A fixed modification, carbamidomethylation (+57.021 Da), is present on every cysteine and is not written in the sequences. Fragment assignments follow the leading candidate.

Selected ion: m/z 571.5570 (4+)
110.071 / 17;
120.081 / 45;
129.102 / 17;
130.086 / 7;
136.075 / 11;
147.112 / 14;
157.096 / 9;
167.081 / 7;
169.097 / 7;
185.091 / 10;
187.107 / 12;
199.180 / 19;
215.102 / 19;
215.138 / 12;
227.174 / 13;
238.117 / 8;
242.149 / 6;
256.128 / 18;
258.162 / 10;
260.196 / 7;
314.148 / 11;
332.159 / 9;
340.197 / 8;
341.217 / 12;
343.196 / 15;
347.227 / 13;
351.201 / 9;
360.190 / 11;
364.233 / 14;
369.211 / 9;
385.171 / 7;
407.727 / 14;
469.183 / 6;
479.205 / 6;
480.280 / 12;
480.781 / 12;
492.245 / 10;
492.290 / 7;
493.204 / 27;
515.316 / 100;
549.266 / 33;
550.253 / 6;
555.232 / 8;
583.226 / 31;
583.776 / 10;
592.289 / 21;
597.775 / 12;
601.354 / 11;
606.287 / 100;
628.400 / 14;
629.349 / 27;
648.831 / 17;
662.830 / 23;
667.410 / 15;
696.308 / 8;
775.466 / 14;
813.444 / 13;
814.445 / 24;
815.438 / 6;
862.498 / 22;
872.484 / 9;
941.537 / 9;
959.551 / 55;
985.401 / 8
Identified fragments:
ion	m/z
y1 +K	147.112
y2 +L	260.196
y3 +S	347.227
y5 +PA	515.316
y5^2+	258.162
y6 +L	628.400
y7 +F	775.466
y8 +S	862.498
y9 +P	959.551
y9^2+	480.280
b2 +IL	227.174
b3 +H	364.233
b4 +Q	492.290
b5 +H	629.349
b8^2+ +PPC	492.245
b9^2+ +N	549.266
b10^2+ +N	606.287
b11^2+ +I	662.830
y1-18	129.102
y1-17	130.086
y9-18	941.537
b10-17^2+	597.775
a2	199.180
a5	601.354
int PS-28	157.096
int PS-18	167.081
int PA	169.097
int PS	185.091
int PAS-18	238.117
int PAS	256.128
int PSF-18	314.148
int PSF	332.159
int LPAS	369.211
int PPCN	469.183
int PPCNN	583.226
int PPCNNI	696.308
immonium H	110.071
immonium F	120.081
y9^2+ M+1	480.781
Proposed peptides: {"ILHQHPPCNNIPSFLPASLK": "99%"}
Formula: C104H163N29O27S
Backbone bonds with an ion: 15 of 19
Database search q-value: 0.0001
Measured neutral mass: 2282.199 Da
Specificity: one end was not made by the enzyme

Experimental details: Origin (species): Actinia fragacea. Recorded for this sample: extract: SDT buffer protein extract, trypsin digest. Proteins were subjected to digestion with trypsin. Data were collected with HCD fragmentation on Q Exactive HF.